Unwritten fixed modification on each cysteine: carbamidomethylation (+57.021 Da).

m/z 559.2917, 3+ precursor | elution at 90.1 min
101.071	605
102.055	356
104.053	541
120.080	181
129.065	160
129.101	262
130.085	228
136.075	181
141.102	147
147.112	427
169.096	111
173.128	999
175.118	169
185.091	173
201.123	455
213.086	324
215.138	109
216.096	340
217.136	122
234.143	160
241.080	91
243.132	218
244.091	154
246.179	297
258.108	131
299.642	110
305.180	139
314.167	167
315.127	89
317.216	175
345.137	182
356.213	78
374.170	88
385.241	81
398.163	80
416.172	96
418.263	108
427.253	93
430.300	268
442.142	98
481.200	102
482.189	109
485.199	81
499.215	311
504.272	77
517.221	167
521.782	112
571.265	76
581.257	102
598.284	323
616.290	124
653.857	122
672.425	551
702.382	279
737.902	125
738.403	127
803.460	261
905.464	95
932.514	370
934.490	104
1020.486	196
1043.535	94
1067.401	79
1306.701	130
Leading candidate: TNEATVQEMLELAVK (99%)
Calculated mass: 1674.8498 Da
Share of listed intensity explained: 52%
Backbone bonds with an ion: 12 of 14
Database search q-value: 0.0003
From protein: MPN domain-containing protein (AXG93_1953s1060, A0A176VR65)
Residues: 243-257
Taxon: Marchantia polymorpha
Order not shown by the fragments: T1-N2, L10-E11
Fragment ions: y1 147.112; y2 246.179; y3 317.216; y4 430.300; y6 672.425; y7 803.460; y8 932.514; b2 216.096; b3 345.137; b4 416.172; b5 517.221; b6 616.290; y1-H2O 129.101; y1-NH3 130.085; y9-NH3 1043.535; y9-H2O^2+ 521.782; b4-H2O 398.163; b5-H2O 499.215; b6-H2O 598.284; internal ELA 314.167; internal NEA 315.127; internal LEL 356.213; internal EML 374.170; internal LELA 427.253; immonium Q 101.071; immonium E 102.055; immonium M 104.053

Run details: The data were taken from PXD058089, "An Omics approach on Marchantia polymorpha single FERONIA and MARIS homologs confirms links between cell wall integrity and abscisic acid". The sample comes from Marchantia polymorpha. Sample conditions: run type: fraction series; material: thallus with rhizoids; pooled conditions: Tak-1, Tak-2, Mpfer-1, Mpmri-1; extract: strong cation exchange fractionation; fraction: SCX fraction 6. For digestion, trypsin was used. The instrument was Q Exactive Plus, and the fragmentation method was HCD.